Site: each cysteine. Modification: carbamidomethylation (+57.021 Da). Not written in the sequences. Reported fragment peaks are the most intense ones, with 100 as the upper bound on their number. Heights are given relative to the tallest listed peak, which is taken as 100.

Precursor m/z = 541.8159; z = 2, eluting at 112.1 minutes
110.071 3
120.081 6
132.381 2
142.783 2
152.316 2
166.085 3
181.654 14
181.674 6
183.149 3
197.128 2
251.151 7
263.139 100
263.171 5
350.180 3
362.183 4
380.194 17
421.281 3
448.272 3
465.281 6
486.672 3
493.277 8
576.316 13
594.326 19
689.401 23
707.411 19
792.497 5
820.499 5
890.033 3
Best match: EIHLTLIPF
Conf.: 0.99
Modified residues: none
Chemical formula: C53H83N11O13
Calculated mass: 1081.6172 Da
Bonds covered: 6 of 8
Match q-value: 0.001
Protein: Restriction endonuclease (Rv3190c, O53336)
Protein positions: 399-407
Organism: Mycobacterium tuberculosis
Measured neutral mass: 1081.617 Da
Order taken from the database: E1-H3
Peaks accounted for: 110.07 [imm. H] | 120.08 [imm. F] | 166.09 [y1+] | 251.15 [int IH] | 263.14 [y2+] | 362.18 [b3-H2O+] | 380.19 [b3+] | 465.28 [a4+] | 493.28 [b4+] | 576.32 [b5-H2O+] | 594.33 [b5+] | 689.40 [b6-H2O+] | 707.41 [b6+] | 792.50 [a7+] | 820.50 [b7+]

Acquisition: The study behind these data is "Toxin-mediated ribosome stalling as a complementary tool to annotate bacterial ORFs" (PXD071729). Sample organism: Mycobacterium tuberculosis H37Rv. The protease here was trypsin. These spectra were measured on Orbitrap Eclipse.